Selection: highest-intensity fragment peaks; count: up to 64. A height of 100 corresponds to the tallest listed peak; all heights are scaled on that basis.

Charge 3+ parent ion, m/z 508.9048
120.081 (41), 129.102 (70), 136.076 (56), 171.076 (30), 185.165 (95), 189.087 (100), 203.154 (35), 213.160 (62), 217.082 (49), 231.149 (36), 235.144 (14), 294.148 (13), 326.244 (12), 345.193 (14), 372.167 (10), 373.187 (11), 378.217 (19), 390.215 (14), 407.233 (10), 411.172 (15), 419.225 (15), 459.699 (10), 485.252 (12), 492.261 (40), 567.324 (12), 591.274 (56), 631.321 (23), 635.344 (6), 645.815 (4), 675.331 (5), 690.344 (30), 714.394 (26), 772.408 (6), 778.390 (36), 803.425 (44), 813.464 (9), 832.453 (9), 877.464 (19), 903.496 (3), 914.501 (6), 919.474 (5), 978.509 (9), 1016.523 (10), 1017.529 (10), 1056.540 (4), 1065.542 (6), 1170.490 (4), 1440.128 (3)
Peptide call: SEENSTVFSHLM[+15.9949]K
Estimated confidence: 0.99
Modified residues: oxidation on M12 | Calculated monoisotopic mass: 1523.6926 Da | Precursor error: -0.0 ppm | Bonds covered: 8 of 12 | From protein: Endonuclease 8-like 3 (NEIL3, Q8TAT5) | Protein's organism: Homo sapiens | Stretches of unproven order: S1-E2, E3-N4, S9-H10, M12-K13
Fragment annotation: immonium F = 120.08, y1-H2O = 129.10, a2 = 189.09, b2 = 217.08, y2 = 294.15, int(FSH) = 372.17, y3 = 407.23, int(FSHL) = 485.25, y5-CH4SO = 567.32, y5 = 631.32, y11-H2O^2 = 645.82, y6-CH4SO = 714.39, y6 = 778.39, y7-CH4SO = 813.46, y7 = 877.46, y8 = 978.51, y9 = 1065.54

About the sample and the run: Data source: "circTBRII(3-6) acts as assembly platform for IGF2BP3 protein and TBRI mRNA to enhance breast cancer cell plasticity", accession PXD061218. The material is from Homo sapiens. Recorded for this sample: strain: MDA-MB-231; material: cell lysate; extract: RNA pull-down with biotinylated antisense probe, on-bead tryptic digest. Protease for the digest: trypsin. Instrument: Orbitrap Exploris 480, HCD.